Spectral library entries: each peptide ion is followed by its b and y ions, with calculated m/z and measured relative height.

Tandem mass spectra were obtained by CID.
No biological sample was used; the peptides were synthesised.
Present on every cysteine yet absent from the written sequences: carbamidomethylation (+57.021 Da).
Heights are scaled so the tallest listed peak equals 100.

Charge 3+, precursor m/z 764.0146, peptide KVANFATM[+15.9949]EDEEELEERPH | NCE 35
228.171 1 b2+
253.130 10 y2+
269.640 6 y4++
299.208 2 b3+
316.182 1 b6++
334.162 3 y5++
390.704 10 y6++
409.231 19 y3+
413.251 3 b4+
440.223 1 b8++
455.225 6 y7++
519.746 9 y8++
538.273 53 y4+
560.319 9 b5+
562.258 6 b10++
584.267 11 y9++
626.779 7 b11++
631.356 16 b6+
641.781 6 y10++
667.316 80 y5+
691.301 10 b12++
706.302 5 y11++
732.404 14 b7+
755.822 2 b13++
780.400 58 y6+
812.364 9 b14++
830.344 16 y13++
865.862 31 y14++
876.885 8 b15++
879.439 9 b8+
909.442 32 y7+
939.397 20 y15++
941.407 8 b16++
996.418 22 y16++
1008.482 9 b9+
1019.457 100 b17++
1031.937 77 y17++
1038.485 16 y8+
1067.984 13 b18++
1081.471 53 y18++
1123.509 14 b10+
1167.528 6 y9+
1252.551 9 b11+
1282.555 4 y10+
1381.594 6 b12+
1411.597 3 y11+
1510.637 7 b13+
1558.633 1 y12+
1623.721 1 b14+
1659.680 1 y13+
1730.717 1 y14+
1752.763 1 b15+
1881.806 1 b16+

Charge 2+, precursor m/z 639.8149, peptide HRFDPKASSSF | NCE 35
253.118 11 y2+
294.167 5 b2+
327.161 3 b5++
340.150 1 y3+
362.187 2 y7++
391.209 1 b6++
419.701 3 y8++
427.182 3 y4+
441.236 5 b3+
470.243 3 b8++
493.235 7 y9++
498.219 9 y5+
557.275 100 b10++
571.285 3 y10++
626.314 13 y6+
653.315 3 b5+
723.367 4 y7+
781.410 4 b6+
838.394 3 y8+
852.448 3 b7+
939.480 2 b8+
985.463 3 y9+
1026.512 6 b9+
1113.544 12 b10+
1141.564 1 y10+

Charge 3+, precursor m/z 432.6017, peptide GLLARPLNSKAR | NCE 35
171.113 16 b2+
175.119 1 y1+
231.145 1 y4++
246.156 2 y2+
256.171 1 b5++
284.197 7 b3+
288.167 1 y5++
304.698 1 b6++
344.709 1 y6++
355.234 1 b4+
361.240 2 b7++
374.251 2 y3+
393.235 3 y7++
418.261 3 b8++
461.283 5 y4+
471.286 18 y8++
506.804 100 y9++
511.335 2 b5+
525.825 1 b10++
561.343 1 b11++
575.326 3 y5+
608.388 1 b6+
619.888 1 y11++
688.410 1 y6+
721.472 1 b7+
785.463 1 y7+
835.515 1 b8+
922.547 1 b9+

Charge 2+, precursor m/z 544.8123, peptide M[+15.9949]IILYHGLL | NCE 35
220.137 1 y4++
245.186 10 y2+
261.127 41 b2+
302.207 4 y3+
358.211 5 y6++
374.211 54 b3+
394.212 1 b6++
422.723 18 b7++
439.266 12 y4+
471.295 13 y8++
479.265 100 b8++
487.295 24 b4+
602.330 33 y5+
650.358 5 b5+
715.414 58 y6+
787.417 7 b6+
828.498 100 y7+
844.439 14 b7+
941.582 4 y8+
957.523 31 b8+

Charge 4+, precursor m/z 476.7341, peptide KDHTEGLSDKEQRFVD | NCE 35
134.045 1 y1+
191.098 1 b3++
223.438 1 b6+++
233.113 4 y2+
241.622 1 b4++
244.129 1 b2+
290.143 1 b8+++
306.143 8 b5++
307.831 2 y7+++
332.674 1 y5++
334.654 1 b6++
346.173 1 y8+++
375.184 2 y9+++
380.182 1 y3+
381.188 7 b3+
391.196 5 b7++
397.196 2 y6++
412.879 2 y10+++
414.198 3 b11+++
434.712 11 b8++
456.885 4 b12+++
482.236 3 b4+
492.225 4 b9++
508.583 13 y13+++
508.918 13 b13+++
518.757 4 y8++
536.283 3 y4+
554.269 3 y14+++
556.273 2 b10++
557.941 1 b14+++
562.273 35 y9++
590.964 5 b15+++
611.278 1 b5+
618.815 5 y10++
620.794 1 b11++
647.325 100 y11++
664.341 6 y5+
668.300 1 b6+
711.847 7 y12++
762.370 3 y13++
762.874 3 b13++
781.384 1 b7+
793.384 4 y6+
868.416 1 b8+
888.413 1 y15++
921.479 1 y7+
983.443 1 b9+
1036.506 1 y8+
1123.538 1 y9+
1293.643 1 y11+

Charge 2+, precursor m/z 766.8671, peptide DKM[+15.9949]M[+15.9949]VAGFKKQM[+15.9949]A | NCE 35
237.090 1 y2+
365.149 3 y3+
391.165 4 b3+
493.244 20 y4+
520.749 4 b9++
571.788 4 y10++
621.339 20 y5+
637.268 10 b5+
645.306 43 y11++
648.826 8 b11++
708.305 35 b6+
709.354 100 y12++
722.343 38 b12++
825.429 37 y7+
896.466 43 y8+
912.395 15 b8+
995.534 8 y9+
1040.490 17 b9+
1142.570 6 y10+
1168.585 25 b10+
1296.644 1 b11+

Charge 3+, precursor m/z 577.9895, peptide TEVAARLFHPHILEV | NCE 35
231.098 7 b2+
247.129 3 y2+
330.166 2 b3+
354.208 1 y6++
360.213 3 y3+
371.216 1 b7++
401.203 1 b4+
472.240 1 b5+
473.297 2 y4+
496.272 9 y8++
513.280 6 b9++
610.356 1 y5+
628.341 2 b6+
630.336 9 b11++
630.864 9 y10++
666.383 4 y11++
686.878 28 b12++
701.901 20 y12++
707.409 4 y6+
741.425 2 b7+
743.420 69 b13++
751.436 62 y13++
807.941 100 b14++
844.468 2 y7+
888.494 2 b8+
991.536 1 y8+
1025.553 3 b9+
1104.620 1 y9+

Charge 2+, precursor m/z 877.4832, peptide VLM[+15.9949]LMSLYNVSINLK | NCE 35
260.197 4 y2+
360.195 9 b3+
374.240 41 y3+
394.237 1 y7++
473.279 7 b4+
487.324 30 y4+
532.311 2 y9++
574.356 98 y5+
604.320 22 b5+
641.347 4 y11++
673.424 29 y6+
691.352 14 b6+
771.407 54 y13++
787.467 65 y7+
804.436 48 b7+
950.531 100 y8+
967.499 33 b8+
1063.615 36 y9+
1081.542 15 b9+
1150.647 77 y10+
1180.610 89 b10+
1267.642 44 b11+
1281.687 20 y11+
1380.727 16 b12+
1394.771 16 y12+
1494.770 14 b13+
1541.807 2 y13+
1607.854 21 b14+

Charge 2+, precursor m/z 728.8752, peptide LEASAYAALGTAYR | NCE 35
243.134 5 b2+
314.171 5 b3+
338.182 11 y2+
376.208 1 y7++
401.203 2 b4+
409.219 16 y3+
472.240 8 b5+
510.267 31 y4+
567.289 100 y5+
572.293 1 y11++
607.812 7 y12++
635.304 14 b6+
672.333 3 y13++
680.373 36 y6+
706.341 19 b7+
751.410 38 y7+
777.378 20 b8+
822.447 41 y8+
890.462 51 b9+
947.483 20 b10+
985.510 48 y9+
1048.531 8 b11+
1056.547 13 y10+
1119.568 6 b12+
1143.579 10 y11+
1214.616 14 y12+
1282.631 5 b13+
1343.659 1 y13+

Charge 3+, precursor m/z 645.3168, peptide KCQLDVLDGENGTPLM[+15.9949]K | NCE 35
204.120 1 y3++
209.099 1 b3++
252.646 1 y4++
289.133 1 b2+
294.148 6 y2+
303.170 1 y5++
323.155 1 b5++
331.681 1 y6++
372.689 5 b6++
388.702 6 y7++
407.232 2 y3+
417.191 3 b3+
429.231 8 b7++
453.223 4 y8++
481.734 5 y9++
486.745 8 b8++
504.285 100 y4+
515.255 8 b9++
530.276 13 b4+
539.248 10 y10++
579.777 32 b10++
595.790 7 y11++
605.333 14 y5+
636.798 30 b11++
645.302 1 b5+
645.324 1 y12++
662.354 24 y6+
665.309 20 b12++
702.837 4 y13++
744.371 27 b6+
759.379 12 y14++
764.359 4 b14++
776.397 22 y7+
820.901 7 b15++
823.409 2 y15++
857.455 17 b7+
894.419 38 b16++
903.424 5 y16++
905.440 4 y8+
962.461 4 y9+
972.482 10 b8+
1029.503 6 b9+
1077.488 6 y10+
1158.546 4 b10+
1190.572 1 y11+
1272.589 1 b11+
1289.641 1 y12+
1329.610 1 b12+
1430.658 1 b13+

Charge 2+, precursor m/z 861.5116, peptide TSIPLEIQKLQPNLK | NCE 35
260.197 1 y2+
302.171 1 b3+
374.240 2 y3+
399.224 1 b4+
471.293 18 y4+
512.308 2 b5+
541.340 1 y9++
562.340 1 b10++
599.351 6 y5+
605.861 3 y10++
626.369 1 b11++
641.350 2 b6+
662.403 4 y11++
710.930 100 y12++
712.435 14 y6+
754.435 5 b7+
767.472 12 y13++
788.459 6 b14++
810.988 3 y14++
840.530 8 y7+
882.493 2 b8+
968.589 8 y8+
1010.588 3 b9+
1081.673 10 y9+
1123.672 8 b10+
1210.715 3 y10+
1251.731 20 b11+
1323.799 3 y11+
1348.783 3 b12+
1420.852 17 y12+
1462.826 1 b13+
1533.936 1 y13+
1575.911 5 b14+
1620.968 1 y14+

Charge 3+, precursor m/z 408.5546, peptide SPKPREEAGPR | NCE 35
157.097 14 b3++
175.119 5 y1+
185.092 12 b2+
265.140 1 y5++
272.172 2 y2+
313.187 22 b3+
329.193 29 y3+
348.195 4 b6++
400.230 34 y4+
412.717 2 b7++
448.235 2 b8++
456.238 100 y8++
520.286 54 y9++
529.273 1 y5+
568.812 9 y10++
658.315 3 y6+

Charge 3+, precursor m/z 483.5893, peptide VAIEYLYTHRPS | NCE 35
171.113 11 b2+
180.106 1 y3++
203.103 1 y2+
248.635 1 y4++
284.197 3 b3+
299.159 1 y5++
359.204 1 y3+
380.690 4 y6++
413.239 2 b4+
437.233 3 y7++
496.263 2 y4+
545.782 1 b9++
576.303 1 b5+
597.310 2 y5+
623.833 1 b10++
639.828 100 y10++
675.346 43 y11++
689.387 2 b6+
760.374 1 y6+
852.450 1 b7+
873.458 1 y7+
953.498 1 b8+
1036.521 1 y8+
1090.557 1 b9+
1165.564 1 y9+